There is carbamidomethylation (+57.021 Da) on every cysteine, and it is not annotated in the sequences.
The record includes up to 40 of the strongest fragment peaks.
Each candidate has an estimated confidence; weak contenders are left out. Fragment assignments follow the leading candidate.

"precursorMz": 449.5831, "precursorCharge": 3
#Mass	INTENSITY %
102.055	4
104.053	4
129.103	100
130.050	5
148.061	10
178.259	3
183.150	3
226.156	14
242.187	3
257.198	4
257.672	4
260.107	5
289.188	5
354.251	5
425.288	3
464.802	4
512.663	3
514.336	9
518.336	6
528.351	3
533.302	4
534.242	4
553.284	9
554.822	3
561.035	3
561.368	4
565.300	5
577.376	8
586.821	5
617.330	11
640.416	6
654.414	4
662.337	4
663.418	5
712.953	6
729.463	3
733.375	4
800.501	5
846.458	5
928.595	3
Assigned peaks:
m/z 102.055: imm(E)
m/z 104.053: imm(M)
m/z 130.050: y1-H2O
m/z 148.061: y1
m/z 242.187: b2
m/z 534.242: y4
m/z 553.284: y9^2
m/z 617.330: y10^2
m/z 662.337: y5
m/z 733.375: y6
m/z 846.458: y7
Likeliest peptide: LKMQLAKKEEE - very high, 99%
Modified residues: none
Elemental formula: C58H103N15O19S
Error: -0.0 ppm
Matched intensity: 20%
Cleavages seen: 7 of 10
Order not fixed by the main ion series: M3-Q4, K8-E10

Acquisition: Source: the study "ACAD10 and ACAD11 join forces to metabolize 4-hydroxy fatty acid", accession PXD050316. The sample was sourced from Homo sapiens. Sample details: material: cell lysate affinity pull-down; extract: anti-HA pull-down. Proteins were proteolysed with Glu-C. How were the spectra acquired? On Orbitrap Fusion Lumos, using HCD.